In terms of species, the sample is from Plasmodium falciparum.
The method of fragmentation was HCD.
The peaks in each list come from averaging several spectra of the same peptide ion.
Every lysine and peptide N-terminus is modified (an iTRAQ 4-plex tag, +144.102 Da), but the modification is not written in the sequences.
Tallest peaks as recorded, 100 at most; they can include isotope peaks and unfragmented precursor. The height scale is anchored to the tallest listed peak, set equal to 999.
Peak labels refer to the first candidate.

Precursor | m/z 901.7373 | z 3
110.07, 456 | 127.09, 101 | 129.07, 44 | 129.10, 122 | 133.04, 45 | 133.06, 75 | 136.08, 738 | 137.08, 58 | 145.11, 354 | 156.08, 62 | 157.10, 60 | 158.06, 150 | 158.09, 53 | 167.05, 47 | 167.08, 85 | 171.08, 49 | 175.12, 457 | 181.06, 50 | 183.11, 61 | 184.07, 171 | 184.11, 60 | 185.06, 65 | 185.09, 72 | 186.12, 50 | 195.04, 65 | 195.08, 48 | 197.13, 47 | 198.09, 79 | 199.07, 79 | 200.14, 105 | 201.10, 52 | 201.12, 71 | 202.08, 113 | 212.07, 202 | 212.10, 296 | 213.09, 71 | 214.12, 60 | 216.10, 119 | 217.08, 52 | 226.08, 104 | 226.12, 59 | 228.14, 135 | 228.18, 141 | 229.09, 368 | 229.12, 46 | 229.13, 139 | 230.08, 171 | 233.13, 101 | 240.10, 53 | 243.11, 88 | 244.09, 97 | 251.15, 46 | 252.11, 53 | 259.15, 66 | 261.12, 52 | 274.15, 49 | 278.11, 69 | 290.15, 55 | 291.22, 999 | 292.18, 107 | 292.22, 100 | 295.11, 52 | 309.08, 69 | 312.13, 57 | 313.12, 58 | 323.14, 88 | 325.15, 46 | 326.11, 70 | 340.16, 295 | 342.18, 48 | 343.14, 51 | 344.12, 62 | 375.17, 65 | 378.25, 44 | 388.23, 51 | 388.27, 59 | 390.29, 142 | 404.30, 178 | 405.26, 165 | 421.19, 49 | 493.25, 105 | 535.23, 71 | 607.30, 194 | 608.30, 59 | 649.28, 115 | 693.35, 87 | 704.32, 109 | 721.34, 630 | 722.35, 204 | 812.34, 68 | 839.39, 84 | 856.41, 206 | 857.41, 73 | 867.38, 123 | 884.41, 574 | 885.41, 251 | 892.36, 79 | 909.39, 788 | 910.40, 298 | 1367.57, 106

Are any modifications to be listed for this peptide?
No, none to report.

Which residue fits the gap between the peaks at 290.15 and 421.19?
Peak-to-peak difference 131.04; matches methionine (M), residue mass 131.04.

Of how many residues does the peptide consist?
Residues: 21.

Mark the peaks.
175.12 = y1; 290.15 = y2; 421.19 = y3; 535.23 = y4; 649.28 = y5; 812.34 = y6; 909.39 = y7; 1367.57 = y11; 292.18 = b1; 493.25 = b3; 607.30 = b4; 721.34 = b5; 884.41 = b6; 158.09 = y1-NH3; 892.36 = y7-NH3; 704.32 = b5-NH3; 867.38 = b6-NH3; 693.35 = a5; 856.41 = a6; 340.16 = internal PNQ; 342.18 = internal LNN; 343.14 = internal NNN; 375.17 = internal NYP; 136.08 = imm. Y; 145.11 = intact tag; 137.08 = imm. Y+i; 608.30 = b4+i; 722.35 = b5+i; 857.41 = a6+i; 885.41 = b6+i; 910.40 = y7+i

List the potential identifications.
FSNNNYPNQLNNTEPYNNMDR
Conf.: confident

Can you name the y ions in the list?
y1, y2, y3, y4, y5, y6, y7 and y11.